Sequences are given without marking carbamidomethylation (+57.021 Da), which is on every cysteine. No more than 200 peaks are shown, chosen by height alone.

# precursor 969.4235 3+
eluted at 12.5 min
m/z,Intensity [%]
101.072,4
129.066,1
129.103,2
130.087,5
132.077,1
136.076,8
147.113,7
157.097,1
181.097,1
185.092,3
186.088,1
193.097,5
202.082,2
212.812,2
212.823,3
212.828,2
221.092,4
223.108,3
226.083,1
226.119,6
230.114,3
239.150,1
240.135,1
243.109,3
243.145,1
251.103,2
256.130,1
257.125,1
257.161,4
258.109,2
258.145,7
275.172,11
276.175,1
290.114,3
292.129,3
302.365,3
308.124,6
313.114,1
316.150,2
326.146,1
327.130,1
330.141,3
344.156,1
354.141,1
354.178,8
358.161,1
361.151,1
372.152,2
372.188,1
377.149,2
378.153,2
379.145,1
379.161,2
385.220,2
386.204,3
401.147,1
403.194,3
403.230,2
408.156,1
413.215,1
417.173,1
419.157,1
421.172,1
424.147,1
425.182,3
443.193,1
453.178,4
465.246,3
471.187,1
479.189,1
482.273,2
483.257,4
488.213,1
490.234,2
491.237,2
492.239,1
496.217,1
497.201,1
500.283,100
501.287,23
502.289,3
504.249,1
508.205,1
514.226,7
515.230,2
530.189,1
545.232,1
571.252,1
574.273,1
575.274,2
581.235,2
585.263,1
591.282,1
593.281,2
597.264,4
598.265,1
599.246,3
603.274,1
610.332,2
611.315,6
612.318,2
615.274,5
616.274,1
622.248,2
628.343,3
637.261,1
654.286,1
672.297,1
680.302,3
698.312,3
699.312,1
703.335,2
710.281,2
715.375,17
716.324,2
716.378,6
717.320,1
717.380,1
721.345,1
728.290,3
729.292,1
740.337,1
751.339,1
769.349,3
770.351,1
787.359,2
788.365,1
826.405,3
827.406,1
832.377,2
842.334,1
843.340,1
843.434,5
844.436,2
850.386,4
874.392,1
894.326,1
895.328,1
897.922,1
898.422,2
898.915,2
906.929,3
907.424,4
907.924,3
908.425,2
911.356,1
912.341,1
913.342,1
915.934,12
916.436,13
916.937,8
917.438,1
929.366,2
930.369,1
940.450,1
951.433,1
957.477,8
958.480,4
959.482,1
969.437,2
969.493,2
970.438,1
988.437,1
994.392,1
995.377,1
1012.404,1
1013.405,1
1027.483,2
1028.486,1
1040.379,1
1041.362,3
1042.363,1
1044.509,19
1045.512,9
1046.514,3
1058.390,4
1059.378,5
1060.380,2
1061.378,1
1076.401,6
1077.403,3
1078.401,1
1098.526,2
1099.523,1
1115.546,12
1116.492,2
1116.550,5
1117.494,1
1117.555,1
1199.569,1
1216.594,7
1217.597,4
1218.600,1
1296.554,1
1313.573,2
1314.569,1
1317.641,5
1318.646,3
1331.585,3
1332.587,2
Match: GYSYQENSM[Oxidation]PSSGGQTTASNQSQPQQK, almost certain
Chemical formula: C117H180N36O49S; Monoisotopic mass: 2905.2421 Da; Intensity explained: 78%; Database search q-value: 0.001; Protein's organism: Legionella pneumophila; Measured neutral mass: 2905.249 Da
Peaks accounted for: Imm-Q = 101.072, y1-H2O = 129.103, y1-NH3 = 130.087, Imm-Y = 136.076, y1 = 147.113, PS-CO internal = 157.097, PS internal = 185.092, GQ internal = 186.088, a2 = 193.097, NS internal = 202.082, b2 = 221.092, YS-CO internal = 223.108, QP internal = 226.119, QT internal = 230.114, NQ internal = 243.109, YS internal = 251.103, QQ internal = 257.125, y2-H2O = 257.161, QE internal = 258.109, y2-NH3 = 258.145, y2 = 275.172, y2 isotope = 276.175, b3-H2O = 290.114, YQ internal = 292.129, b3 = 308.124, QSQ-H2O internal = 326.146, SNQ internal = 330.141, QSQ internal = 344.156, QEN-H2O internal = 354.141, QPQ internal = 354.178, SYQ-H2O internal = 361.151, QEN internal = 372.152, SYQ internal = 379.161, y3-H2O = 385.220, y3-NH3 = 386.204, y3 = 403.230, y7-H2O 2+ = 413.215, SNQS internal = 417.173, SM[Oxidation]PS internal = 419.157, YQE internal = 421.172, a4 = 443.193, b4-H2O = 453.178, b4 = 471.187, y4-H2O = 482.273, y4-NH3 = 483.257, y4 = 500.283, y4 isotope = 501.287, y4 2nd isotope = 502.289, SYQE internal = 508.205, PSSGGQ internal = 514.226, PSSGGQ internal isotope = 515.230, a5 = 571.252, b5-H2O = 581.235, b5 = 599.246, y5-NH3 = 611.315, y5-NH3 isotope = 612.318, y5 = 628.343, b6-H2O = 710.281, y6 = 715.375, y6 isotope = 716.378, y6 2nd isotope = 717.380, b6 = 728.290, b6 isotope = 729.292, y7-NH3 = 826.405, y7-NH3 isotope = 827.406, b7 = 842.334, b7 isotope = 843.340, y7 = 843.434, y7 isotope = 844.436, y18-H2O 2+ = 906.929, y18-NH3 2+ = 907.424, y18-NH3 2+ isotope = 907.924, y18-NH3 2+ 2nd isotope = 908.425, b8-H2O = 911.356, b8-NH3 = 912.341, b8-NH3 isotope = 913.342, y18 2+ = 915.934, y18 2+ isotope = 916.436, y18 2+ 2nd isotope = 916.937, y18 2+ 3rd isotope = 917.438, b8 = 929.366, b8 isotope = 930.369, y8-NH3 = 940.450, y8 = 957.477, y8 isotope = 958.480, y8 2nd isotope = 959.482, b9-CH4SO = 1012.404, b9-CH4SO isotope = 1013.405, y9-NH3 = 1027.483, y9-NH3 isotope = 1028.486, y9 = 1044.509, y9 isotope = 1045.512, y9 2nd isotope = 1046.514, b9-H2O = 1058.390, b9-NH3 = 1059.378, b9-NH3 isotope = 1060.380, b9-NH3 2nd isotope = 1061.378, b9 = 1076.401, b9 isotope = 1077.403, b9 2nd isotope = 1078.401, y10-NH3 = 1098.526, y10-NH3 isotope = 1099.523, y10 = 1115.546, y10 isotope = 1116.550, y10 2nd isotope = 1117.555, y11-NH3 = 1199.569, y11 = 1216.594, y11 isotope = 1217.597, y11 2nd isotope = 1218.600, y12 = 1317.641, y12 isotope = 1318.646

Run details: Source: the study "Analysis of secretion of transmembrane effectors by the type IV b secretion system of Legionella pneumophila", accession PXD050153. Species of origin: Legionella pneumophila. Proteins were digested with trypsin. The spectra come from Q Exactive, and fragmentation was by HCD.